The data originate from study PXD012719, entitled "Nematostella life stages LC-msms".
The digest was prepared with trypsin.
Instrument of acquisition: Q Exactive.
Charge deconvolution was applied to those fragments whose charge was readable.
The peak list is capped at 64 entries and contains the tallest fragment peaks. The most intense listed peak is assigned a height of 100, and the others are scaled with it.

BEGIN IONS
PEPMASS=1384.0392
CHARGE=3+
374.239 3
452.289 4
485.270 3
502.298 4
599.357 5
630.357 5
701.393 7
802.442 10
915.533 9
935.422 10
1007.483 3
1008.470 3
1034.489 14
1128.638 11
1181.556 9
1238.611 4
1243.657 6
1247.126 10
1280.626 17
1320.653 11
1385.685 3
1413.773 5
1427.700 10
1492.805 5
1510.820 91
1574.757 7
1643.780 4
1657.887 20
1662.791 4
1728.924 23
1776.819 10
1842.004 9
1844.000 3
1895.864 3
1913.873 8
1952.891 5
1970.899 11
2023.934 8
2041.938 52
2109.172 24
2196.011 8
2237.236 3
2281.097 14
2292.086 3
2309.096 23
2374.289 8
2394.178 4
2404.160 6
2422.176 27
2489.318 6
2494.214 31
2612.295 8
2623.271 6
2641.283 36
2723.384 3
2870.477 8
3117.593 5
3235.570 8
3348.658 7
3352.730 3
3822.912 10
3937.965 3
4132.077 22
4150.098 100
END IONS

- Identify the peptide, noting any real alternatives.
  VIDSGPNDHVFVFFSDHGAPGLIAFPGLDNVLTAQQLNK [very high, 99%]

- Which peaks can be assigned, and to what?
  parent 4150.098, y14 1510.820, b19 2041.938, b23 2422.176, y20 2109.172, y16 1728.924, b22 2309.096, y15 1657.887, b12 1280.626, b10 1034.489, a22 2281.097, b18 1970.899, b25++ 1320.653, y10 1128.638, y36 3822.912, y7 802.442, b16 1776.819, b9 935.422, b13 1427.700, b11 1181.556, y8 915.533, y17 1842.004, b31 3235.570, b17 1913.873, b19-H2O 2023.934, y23 2374.289, y27 2870.477, b21 2196.011, y6 701.393, b14 1574.757, b32 3348.658, b25-NH3 2623.271, b23-H2O 2404.160, y24 2489.318, y11 1243.657, b18-H2O 1952.891, y13 1413.773, y14-H2O 1492.805, y5 630.357, int PGLIAF 599.357, b15-H2O 1643.780, a23 2394.178, b24-NH3++ 1238.611, y4 502.298, int PGLIA 452.289, y3 374.239, y4-NH3 485.270, b17-H2O 1895.864, y22 2237.236, y31 3352.730, b22-NH3 2292.086, y37 3937.965, y26 2723.384